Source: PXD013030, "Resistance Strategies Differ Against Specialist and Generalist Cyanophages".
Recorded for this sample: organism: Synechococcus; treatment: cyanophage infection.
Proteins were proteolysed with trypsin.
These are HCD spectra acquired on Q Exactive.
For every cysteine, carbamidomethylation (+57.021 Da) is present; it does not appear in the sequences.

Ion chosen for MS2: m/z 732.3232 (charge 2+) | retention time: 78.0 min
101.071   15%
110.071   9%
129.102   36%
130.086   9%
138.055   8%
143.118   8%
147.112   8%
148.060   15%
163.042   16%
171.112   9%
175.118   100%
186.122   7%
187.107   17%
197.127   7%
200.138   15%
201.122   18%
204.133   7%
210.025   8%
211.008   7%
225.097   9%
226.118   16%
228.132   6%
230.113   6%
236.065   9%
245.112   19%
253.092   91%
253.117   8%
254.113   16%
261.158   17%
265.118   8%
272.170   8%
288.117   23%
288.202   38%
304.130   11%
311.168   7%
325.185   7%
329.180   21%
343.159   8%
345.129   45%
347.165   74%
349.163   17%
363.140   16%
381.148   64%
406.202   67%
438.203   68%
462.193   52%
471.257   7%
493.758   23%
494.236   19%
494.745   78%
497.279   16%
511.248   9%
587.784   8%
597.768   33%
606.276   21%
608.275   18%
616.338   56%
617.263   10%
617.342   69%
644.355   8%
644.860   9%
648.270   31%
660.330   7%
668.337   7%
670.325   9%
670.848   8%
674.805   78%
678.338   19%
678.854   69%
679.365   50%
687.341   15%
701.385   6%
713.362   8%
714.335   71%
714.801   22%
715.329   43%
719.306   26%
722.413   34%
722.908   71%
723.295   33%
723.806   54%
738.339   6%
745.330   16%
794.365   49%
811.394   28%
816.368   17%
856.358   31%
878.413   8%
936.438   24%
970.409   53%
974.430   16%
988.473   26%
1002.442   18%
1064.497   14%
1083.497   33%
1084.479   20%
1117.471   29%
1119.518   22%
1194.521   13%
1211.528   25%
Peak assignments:
mz,ion
175.118,y1 +R
347.165,y3 +GD
462.193,y4 +N[Deamidated]
648.270,y5 +W
719.306,y6 +A
856.358,y7 +H
970.409,y8 +N
1083.497,y9 +L
1211.528,y10 +Q
606.276,y10²⁺
674.805,y11²⁺ +H
253.092,b2 +DH
381.148,b3 +Q
494.236,b4 +L
608.275,b5 +N
745.330,b6 +H
816.368,b7 +A
1002.442,b8 +W
1117.471,b9 +N[Deamidated]
1194.521,y10-NH3
597.768,y10-NH3²⁺
363.140,b3-H2O
225.097,a2
723.806,prec-NH3²⁺
101.071,imm. Q
110.071,imm. H
Interpretation: DHQLNHAWN[Deamidated]GDR
P(correct): 0.99
PTMs: deamidation on N9
Elemental formula: C61H86N22O21
Precursor error: -1.3 ppm
Share of listed intensity explained: 37%
Bond coverage: 10 of 11
Observed mass: 1462.632 Da